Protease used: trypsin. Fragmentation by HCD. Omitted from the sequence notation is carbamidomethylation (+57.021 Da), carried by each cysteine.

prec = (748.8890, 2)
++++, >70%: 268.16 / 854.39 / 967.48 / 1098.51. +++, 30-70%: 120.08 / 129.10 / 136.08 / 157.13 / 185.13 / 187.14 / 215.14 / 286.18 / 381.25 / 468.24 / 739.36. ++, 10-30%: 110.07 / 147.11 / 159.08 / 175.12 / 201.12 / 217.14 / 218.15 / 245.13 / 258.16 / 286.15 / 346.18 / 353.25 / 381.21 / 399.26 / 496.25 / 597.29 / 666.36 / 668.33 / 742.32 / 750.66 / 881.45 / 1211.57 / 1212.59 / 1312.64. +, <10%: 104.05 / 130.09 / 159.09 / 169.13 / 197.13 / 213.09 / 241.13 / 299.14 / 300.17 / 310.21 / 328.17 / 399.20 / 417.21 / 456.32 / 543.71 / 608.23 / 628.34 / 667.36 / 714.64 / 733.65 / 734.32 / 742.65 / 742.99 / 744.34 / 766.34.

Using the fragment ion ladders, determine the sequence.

Since the precursor at m/z 748.8890 has charge 2+, its neutral mass is 1495.763 Da.

In the y series, reading runs from the C-terminus and begins at water plus a proton (19.018):
y1 147.11: +128.09 = K
y2 218.15: +71.04 = A
y3 381.21: +163.06 = Y
y4 468.24: +87.03 = S
y5 597.29: +129.05 = E
y6 668.33: +71.04 = A
y7 739.36: +71.03 = A
y8 854.39: +115.03 = D
y9 967.48: +113.09 = L/I
y10 1098.51: +131.03 = M
y12 1312.64: +214.13 = perhaps L/I + T (order unknown)
Whole peptide (MH+) minus the last y ion: 184.13 = perhaps A + L/I (order unknown)

The b ladder begins at 1.007 (a proton) and is read from the N-terminus:
b2 185.13: +184.12 = perhaps A + L/I (order unknown)
b3 286.18: +101.05 = T
b4 399.26: +113.08 = L/I

These singly charged ions give only part of the sequence: <184.12>TLMLDAAESYAK. Each L may be isoleucine.

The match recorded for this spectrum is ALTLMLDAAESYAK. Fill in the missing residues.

184.12 = AL (calculated 184.121)
Calculated mass 1495.759 Da; observed 1495.763 Da.

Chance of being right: 99%
Assignments: 104.05 [imm. M], 129.10 [y(1)-H2O], 130.09 [y(1)-NH3], 136.08 [imm. Y], 147.11 [y(1)], 157.13 [a(2)], 185.13 [b(2)], 187.14 [int LT-CO], 197.13 [int LT-H2O], 201.12 [y(2)-NH3], 215.14 [int LT], 217.14 [int LM-CO], 218.15 [y(2)], 245.13 [int LM], 268.16 [b(3)-H2O], 286.18 [b(3)], 328.17 [int TLM-H2O], 346.18 [int TLM], 381.21 [y(3)], 381.25 [b(4)-H2O], 399.26 [b(4)], 468.24 [y(4)], 597.29 [y(5)], 668.33 [y(6)], 739.36 [y(7)], 854.39 [y(8)], 967.48 [y(9)], 1098.51 [y(10)], 1312.64 [y(12)]